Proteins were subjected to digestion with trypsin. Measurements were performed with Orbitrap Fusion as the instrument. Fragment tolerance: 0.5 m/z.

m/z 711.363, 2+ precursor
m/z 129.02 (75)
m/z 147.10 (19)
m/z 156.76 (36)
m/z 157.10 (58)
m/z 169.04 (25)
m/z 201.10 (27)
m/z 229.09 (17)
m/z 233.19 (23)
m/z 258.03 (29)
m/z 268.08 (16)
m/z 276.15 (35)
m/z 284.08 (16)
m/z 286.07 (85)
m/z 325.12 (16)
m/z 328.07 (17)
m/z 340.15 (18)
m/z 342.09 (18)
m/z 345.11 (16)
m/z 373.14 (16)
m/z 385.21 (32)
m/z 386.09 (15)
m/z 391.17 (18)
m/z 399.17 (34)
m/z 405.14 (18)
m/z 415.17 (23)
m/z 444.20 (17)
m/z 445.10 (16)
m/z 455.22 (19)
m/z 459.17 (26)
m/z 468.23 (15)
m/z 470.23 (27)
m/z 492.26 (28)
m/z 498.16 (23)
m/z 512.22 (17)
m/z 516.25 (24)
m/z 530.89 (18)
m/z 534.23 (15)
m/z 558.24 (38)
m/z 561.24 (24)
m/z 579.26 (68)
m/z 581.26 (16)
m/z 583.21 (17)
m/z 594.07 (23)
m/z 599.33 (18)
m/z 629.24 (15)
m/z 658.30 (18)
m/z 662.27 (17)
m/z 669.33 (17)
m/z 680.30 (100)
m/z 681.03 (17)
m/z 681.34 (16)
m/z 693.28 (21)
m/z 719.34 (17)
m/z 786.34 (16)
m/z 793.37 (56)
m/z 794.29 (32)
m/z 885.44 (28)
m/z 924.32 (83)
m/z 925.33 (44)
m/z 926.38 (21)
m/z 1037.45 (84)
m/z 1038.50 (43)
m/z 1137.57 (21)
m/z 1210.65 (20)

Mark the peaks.
129.02 -> a2 or y1-H2O | 147.10 -> y1 | 157.10 -> b2 | 268.08 -> b3-H2O | 276.15 -> y2 | 286.07 -> b3 | 373.14 -> y3-H2O | 385.21 -> b4 | 391.17 -> y3 | 470.23 -> a5 | 492.26 -> y4 | 498.16 -> b5 | 561.24 -> y5-H2O | 579.26 -> y5 | 629.24 -> b6 | 662.27 -> y6-H2O | 680.30 -> y6 | 793.37 -> y7 | 794.29 -> y7 M+1 | 924.32 -> y8 | 925.33 -> y8 M+1 | 1037.45 -> y9 | 1038.50 -> y9 M+1

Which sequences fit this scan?
GVEVLMITSTDEK (firm)

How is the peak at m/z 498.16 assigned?
Assignment for m/z 498.16: b5, i.e. the first 5 residues (GVEVL), charge 1+.

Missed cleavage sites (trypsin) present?
No missed cleavages.

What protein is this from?
Redoxin (Tery_0234, Q119V2), residues 94 to 106.

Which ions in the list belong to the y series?
y1, y2, y3, y4, y5, y6, y7, y8 and y9.